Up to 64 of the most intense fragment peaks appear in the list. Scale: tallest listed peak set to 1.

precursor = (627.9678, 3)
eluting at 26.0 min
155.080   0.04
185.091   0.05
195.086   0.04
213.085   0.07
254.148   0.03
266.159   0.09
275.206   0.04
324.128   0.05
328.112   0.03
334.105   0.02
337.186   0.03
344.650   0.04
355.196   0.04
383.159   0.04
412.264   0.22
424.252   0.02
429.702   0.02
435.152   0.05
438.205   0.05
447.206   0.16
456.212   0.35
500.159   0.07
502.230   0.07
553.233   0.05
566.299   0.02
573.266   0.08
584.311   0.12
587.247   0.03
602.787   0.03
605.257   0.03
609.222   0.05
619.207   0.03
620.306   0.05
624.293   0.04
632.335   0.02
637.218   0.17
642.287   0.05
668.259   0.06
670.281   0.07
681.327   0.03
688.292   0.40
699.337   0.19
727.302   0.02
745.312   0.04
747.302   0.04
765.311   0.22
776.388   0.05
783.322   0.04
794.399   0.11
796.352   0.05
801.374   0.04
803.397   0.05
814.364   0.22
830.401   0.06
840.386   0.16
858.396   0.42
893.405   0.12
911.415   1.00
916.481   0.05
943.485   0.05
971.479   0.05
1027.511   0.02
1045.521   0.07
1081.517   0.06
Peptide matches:
#1 PGVTM(ox)ADLGIPDDGDHKK 99%
Mods: oxidation on M5 | Monoisotopic mass: 1880.8938 Da | Protein match: Uncharacterized protein (Fjoh_3206, A5FEZ9) | Position in protein: 78-95 | Species: Flavobacterium johnsoniae | Observed mass: 1880.882 Da | Order not fixed by the main ion series: P1-G2, G14-D15
Labelled peaks: b(2) at 155.080, internal-PD-CO at 185.091, internal-PD at 213.085, b(3) at 254.148, internal-HK at 266.159, y(2) at 275.206, internal-PDD at 328.112, internal-M(ox)AD at 334.105, b(4)-H2O at 337.186, b(4) at 355.196, y(3) at 412.264, internal-TM(ox)AD at 435.152, internal-GDHK at 438.205, y(8)-H2O^2 at 447.206, y(8)^2 at 456.212, internal-PDDGD at 500.159, b(5) at 502.230, y(5)-H2O at 566.299, b(6) at 573.266, y(5) at 584.311, b(7)-CH4SO at 624.293, internal-PDDGDH at 637.218, b(7)-H2O at 670.281, y(6)-H2O at 681.327, b(7) at 688.292, y(6) at 699.337, b(9)-CH4SO at 794.399, y(7)-H2O at 796.352, b(8) at 801.374, y(7) at 814.364, a(9) at 830.401, b(9)-H2O at 840.386, b(9) at 858.396, y(8)-H2O at 893.405, y(8) at 911.415, a(10) at 943.485, b(10) at 971.479, y(10) at 1081.517

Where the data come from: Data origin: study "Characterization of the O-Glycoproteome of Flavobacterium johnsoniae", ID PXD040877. Sample: Flavobacterium johnsoniae UW101. Recorded for this sample: strain: UW101; material: soluble fraction; extract: SDS-PAGE gel bands, trypsin digest. The enzyme used for digestion was trypsin. The instrument used was Orbitrap Fusion Lumos.